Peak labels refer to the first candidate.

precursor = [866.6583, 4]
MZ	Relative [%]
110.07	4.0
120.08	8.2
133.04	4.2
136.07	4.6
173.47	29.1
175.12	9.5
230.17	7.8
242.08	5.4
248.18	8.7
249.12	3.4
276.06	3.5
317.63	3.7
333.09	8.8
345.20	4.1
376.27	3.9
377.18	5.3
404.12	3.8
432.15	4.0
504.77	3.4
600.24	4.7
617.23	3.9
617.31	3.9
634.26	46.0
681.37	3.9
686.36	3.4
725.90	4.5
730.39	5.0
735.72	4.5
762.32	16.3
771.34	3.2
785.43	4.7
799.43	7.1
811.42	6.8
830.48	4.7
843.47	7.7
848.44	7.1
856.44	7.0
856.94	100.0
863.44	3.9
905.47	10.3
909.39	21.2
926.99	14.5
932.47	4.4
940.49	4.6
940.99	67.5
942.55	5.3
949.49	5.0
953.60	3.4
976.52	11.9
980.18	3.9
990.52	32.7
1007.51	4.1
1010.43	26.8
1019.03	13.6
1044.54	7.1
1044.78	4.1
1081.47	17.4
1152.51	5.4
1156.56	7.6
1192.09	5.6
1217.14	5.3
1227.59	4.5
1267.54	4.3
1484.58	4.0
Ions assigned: b13^2 = 856.94 | b15^2 = 940.99 | y5 = 634.26 | b16^2 = 990.52 | y8 = 1010.43 | y7 = 909.39 | y9 = 1081.47 | y6 = 762.32 | b17^2 = 1019.03 | b14^2 = 905.47 | y1 = 175.12 | GC(+57.02)D internal = 333.09 | immonium F = 120.08 | intact tag = 230.17 | b6 = 843.47 | b19^2 = 1156.56 | b12^2 = 799.43 | b13-NH3^2 = 848.44 | b20^2 = 1192.09 | y10 = 1152.51 | y3 = 377.18 | b5 = 730.39 | PAVGC(+57.02)D internal = 600.24 | b21^2 = 1227.59 | b11^2 = 725.90 | b15-NH3^2 = 932.47 | y11 = 1267.54 | immonium C(cam) = 133.04 | b1 = 345.20 | y13 = 1484.58 | immonium H = 110.07 | VGC(+57.02)D internal = 432.15 | b4 = 617.31 | y5-NH3 = 617.23 | GC(+57.02)DA internal = 404.12 | y5^2 = 317.63 | C(+57.02)D internal = 276.06 | TF internal = 249.12
Potential peptides: {"(+229.16)-DANSILVSIH(+57.02)NFDPAVGC(+57.02)DAATFQPC(+57.02)SDR": "moderate, 70%", "anything else": "very weak, 30%"}

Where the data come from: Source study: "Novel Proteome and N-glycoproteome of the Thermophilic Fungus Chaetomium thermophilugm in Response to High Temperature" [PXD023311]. Source species: Thermochaetoides thermophila. Proteins were digested with trypsin. Tandem mass spectra were obtained on Q Exactive Plus by means of HCD fragmentation.